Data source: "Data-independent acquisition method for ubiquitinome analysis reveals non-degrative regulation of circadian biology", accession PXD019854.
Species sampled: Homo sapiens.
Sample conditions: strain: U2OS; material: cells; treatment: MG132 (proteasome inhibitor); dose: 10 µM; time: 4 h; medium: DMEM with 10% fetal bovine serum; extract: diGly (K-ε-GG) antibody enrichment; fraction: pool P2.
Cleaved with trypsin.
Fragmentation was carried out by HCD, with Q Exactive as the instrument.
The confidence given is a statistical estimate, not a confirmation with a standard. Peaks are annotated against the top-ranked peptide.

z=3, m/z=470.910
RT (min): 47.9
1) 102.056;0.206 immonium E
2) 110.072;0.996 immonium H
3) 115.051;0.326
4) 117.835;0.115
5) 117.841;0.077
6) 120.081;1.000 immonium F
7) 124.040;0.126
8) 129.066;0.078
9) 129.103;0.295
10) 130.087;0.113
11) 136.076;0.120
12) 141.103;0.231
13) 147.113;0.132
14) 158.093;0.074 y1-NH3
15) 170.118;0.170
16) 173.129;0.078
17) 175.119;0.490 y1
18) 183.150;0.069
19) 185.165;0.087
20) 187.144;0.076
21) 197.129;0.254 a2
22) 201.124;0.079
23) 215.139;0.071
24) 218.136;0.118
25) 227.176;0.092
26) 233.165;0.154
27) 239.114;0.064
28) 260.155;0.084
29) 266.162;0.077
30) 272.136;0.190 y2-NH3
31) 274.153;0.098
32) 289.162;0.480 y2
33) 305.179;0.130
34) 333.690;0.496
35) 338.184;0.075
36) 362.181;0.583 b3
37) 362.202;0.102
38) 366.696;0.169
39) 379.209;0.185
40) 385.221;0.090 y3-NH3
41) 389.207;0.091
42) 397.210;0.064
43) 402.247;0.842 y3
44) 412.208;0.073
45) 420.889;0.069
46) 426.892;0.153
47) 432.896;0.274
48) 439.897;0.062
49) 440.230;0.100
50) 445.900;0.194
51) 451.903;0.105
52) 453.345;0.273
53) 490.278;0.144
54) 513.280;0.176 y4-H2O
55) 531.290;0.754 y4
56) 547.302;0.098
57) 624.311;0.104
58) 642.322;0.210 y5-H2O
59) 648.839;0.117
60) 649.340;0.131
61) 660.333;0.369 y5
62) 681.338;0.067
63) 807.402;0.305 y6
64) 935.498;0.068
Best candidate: [Gln->pyro-Glu]-QIHK[GG]FEELNR
Estimated confidence: 99%
Elemental formula: C62H95N19O19; Theoretical neutral mass: 1409.7052 Da; Protein's organism: Homo sapiens; Observed mass: 1409.708 Da; Order not fixed by the main ion series: Q1-H3